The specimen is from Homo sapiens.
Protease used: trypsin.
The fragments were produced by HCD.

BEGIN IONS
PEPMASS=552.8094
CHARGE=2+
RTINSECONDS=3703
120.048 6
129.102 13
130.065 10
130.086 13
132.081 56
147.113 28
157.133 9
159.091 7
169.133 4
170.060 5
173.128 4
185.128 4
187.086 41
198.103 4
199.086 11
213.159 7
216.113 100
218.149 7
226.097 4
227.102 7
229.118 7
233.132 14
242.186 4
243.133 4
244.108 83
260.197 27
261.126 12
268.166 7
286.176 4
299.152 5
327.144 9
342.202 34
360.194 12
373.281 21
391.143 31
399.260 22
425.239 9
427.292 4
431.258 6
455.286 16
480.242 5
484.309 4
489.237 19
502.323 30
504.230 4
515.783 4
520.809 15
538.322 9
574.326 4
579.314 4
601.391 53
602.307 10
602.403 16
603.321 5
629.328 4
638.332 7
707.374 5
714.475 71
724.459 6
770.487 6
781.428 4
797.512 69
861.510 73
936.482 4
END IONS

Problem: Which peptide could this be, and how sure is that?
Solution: GWM[+15.9949]IVEILK, probability 0.99

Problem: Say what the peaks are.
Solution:
129.102	y1-H2O
130.086	y1-NH3
147.113	y1
159.091	Imm-W
213.159	int(IV)
216.113	a2
226.097	b2-H2O
229.118	int(VE)
233.132	int(M[+15.9949]I-CO)
242.186	y2-H2O
243.133	int(EI)
244.108	b2
260.197	y2
261.126	int(M[+15.9949]I)
327.144	b3-CH4SO
342.202	int(IVE)
360.194	int(M[+15.9949]IV)
373.281	y3
391.143	b3
399.260	y7-CH4SO^2
431.258	y7^2
455.286	int(IVEI)
484.309	y4-H2O
489.237	int(M[+15.9949]IVE)
502.323	y4
504.230	b4
515.783	y8-NH3^2
520.809	p-CH4SO^2
601.391	y5
714.475	y6
781.428	b7-CH4SO
797.512	y7-CH4SO
861.510	y7

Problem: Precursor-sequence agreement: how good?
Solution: m/z (calc) = 552.8097; error = -0.6 ppm.

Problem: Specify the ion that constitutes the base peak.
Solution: Peak m/z 216.113 -> a2: the first 2 residues (GW), charge 1+, minus CO.

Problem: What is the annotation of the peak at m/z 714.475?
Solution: Ion: y6. m/z: 714.475. Corresponds to the last 6 residues (IVEILK), charge 1+.